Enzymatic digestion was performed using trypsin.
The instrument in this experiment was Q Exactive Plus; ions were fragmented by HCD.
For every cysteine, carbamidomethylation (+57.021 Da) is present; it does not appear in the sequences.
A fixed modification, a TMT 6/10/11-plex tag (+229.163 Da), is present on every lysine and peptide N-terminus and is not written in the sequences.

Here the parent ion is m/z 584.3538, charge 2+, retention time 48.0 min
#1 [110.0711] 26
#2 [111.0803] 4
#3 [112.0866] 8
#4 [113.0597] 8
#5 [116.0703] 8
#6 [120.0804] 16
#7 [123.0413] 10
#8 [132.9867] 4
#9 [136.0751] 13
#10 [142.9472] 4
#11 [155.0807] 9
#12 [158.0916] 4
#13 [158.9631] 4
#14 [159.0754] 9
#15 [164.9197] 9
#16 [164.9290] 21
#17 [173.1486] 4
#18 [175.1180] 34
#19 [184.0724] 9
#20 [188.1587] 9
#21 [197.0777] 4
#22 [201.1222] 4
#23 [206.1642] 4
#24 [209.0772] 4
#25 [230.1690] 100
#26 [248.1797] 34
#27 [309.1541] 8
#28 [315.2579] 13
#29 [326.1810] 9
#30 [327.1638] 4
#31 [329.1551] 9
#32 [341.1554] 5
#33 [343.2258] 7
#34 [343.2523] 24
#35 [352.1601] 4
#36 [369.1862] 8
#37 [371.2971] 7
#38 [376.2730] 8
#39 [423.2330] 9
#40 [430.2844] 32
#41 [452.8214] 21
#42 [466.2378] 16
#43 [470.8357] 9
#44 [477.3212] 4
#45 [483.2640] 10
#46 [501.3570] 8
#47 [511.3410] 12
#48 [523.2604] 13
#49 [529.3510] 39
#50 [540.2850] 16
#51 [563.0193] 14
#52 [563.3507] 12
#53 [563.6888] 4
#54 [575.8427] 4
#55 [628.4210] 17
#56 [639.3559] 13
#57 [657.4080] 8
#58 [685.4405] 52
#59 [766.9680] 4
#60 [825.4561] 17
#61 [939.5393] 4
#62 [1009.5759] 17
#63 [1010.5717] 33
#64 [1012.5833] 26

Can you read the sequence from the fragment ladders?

Precursor record: m/z 584.3538 | charge 2+ | neutral mass 1166.693 Da.

y ions in order from the C-terminus, measured from water plus a proton (19.018):
y1 175.1180: +156.1002 = R
y? 483.2640: +308.1460 = an unresolved gap
y? 540.2850: +57.0210 = G
y? 639.3559: +99.0709 = V
y? 825.4561: +186.1002 = possibly S + V (order not shown)
Beyond the last y ion, up to the whole peptide (MH+): 342.24 = L/I with the terminal +229.16

b series, N-terminal residue first, counted from a proton (1.007):
b1 343.2523: +342.2450 = L/I with the terminal +229.16
b2 430.2844: +87.0321 = S
b3 529.3510: +99.0666 = V
b4 628.4210: +99.0700 = V
b5 685.4405: +57.0195 = G

What the steps support is LSVVG[308.1460]R; they leave the rest open. L is written for L/I.

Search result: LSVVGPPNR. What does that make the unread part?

PPN weighs 308.148, for the gap of 308.1460.
Total: 1166.697 Da calculated, 1166.693 Da from the precursor.

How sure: 99%
Fragment assignments: 175.1180 (y1), 483.2640 (y4), 540.2850 (y5), 639.3559 (y6), 825.4561 (y8), 343.2523 (b1), 430.2844 (b2), 529.3510 (b3), 628.4210 (b4), 685.4405 (b5), 158.0916 (y1-NH3), 369.1862 (y3-NH3), 466.2378 (y4-NH3), 523.2604 (y5-NH3), 511.3410 (b3-H2O), 315.2579 (a1), 501.3570 (a3), 575.8427 (precursor-NH3(2+)), 309.1541 (int PPN), 112.0866 (imm R-NH3), 230.1690 (cleaved tag)